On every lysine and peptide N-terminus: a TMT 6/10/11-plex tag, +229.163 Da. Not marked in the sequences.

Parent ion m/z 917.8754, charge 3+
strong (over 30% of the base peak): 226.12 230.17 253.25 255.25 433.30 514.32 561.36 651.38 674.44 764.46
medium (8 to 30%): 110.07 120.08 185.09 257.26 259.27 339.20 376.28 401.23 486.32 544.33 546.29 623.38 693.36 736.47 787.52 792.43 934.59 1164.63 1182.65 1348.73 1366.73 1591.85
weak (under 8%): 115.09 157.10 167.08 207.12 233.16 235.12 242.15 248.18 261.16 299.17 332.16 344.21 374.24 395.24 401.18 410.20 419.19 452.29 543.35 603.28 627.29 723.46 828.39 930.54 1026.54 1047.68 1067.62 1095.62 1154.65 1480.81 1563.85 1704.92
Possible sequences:
  NGLHLPSFSPSPQLIFIIQGK | secure, 99%
Calculated monoisotopic mass: 2750.5889 Da
Cleavage: one end was not made by the enzyme
Peaks accounted for:
b4 651.38
b5 764.46
y2 433.30
y4 674.44
b3 514.32
y3 561.36
int(PQ) 226.12
intact tag 230.17
a4 623.38
b9-18 1164.63
y6 934.59
b9 1182.65
int(PQL) 339.20
y1 376.28
b13 1591.85
b11-18 1348.73
y5 787.52
a3 486.32
b11 1366.73
a5 736.47
imm F 120.08
b2 401.23
imm H 110.07
y3-17 544.33
int(PS) 185.09
a8 1067.62
int(IF) 261.16
int(IF-28) 233.16
b1 344.21
int(PSPQ) 410.20
y7 1047.68
b7-18 930.54
int(PSFS) 419.19
b8 1095.62
int(PS-28) 157.10
b14 1704.92
int(PS-18) 167.08
a13 1563.85
int(LIF) 374.24
int(PSF) 332.16
int(IQG) 299.17
int(PQLI) 452.29
int(QL) 242.15
y3-18 543.35
a9 1154.65
int(PSFSPS) 603.28

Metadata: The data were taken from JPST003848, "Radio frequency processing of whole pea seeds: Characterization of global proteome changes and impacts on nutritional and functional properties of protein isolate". Source species: Lathyrus oleraceus subsp. oleraceus. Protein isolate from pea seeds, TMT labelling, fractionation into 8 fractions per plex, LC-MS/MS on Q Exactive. Sample details: material: seed protein isolate. The protease here was trypsin. Acquisition instrument: Q Exactive.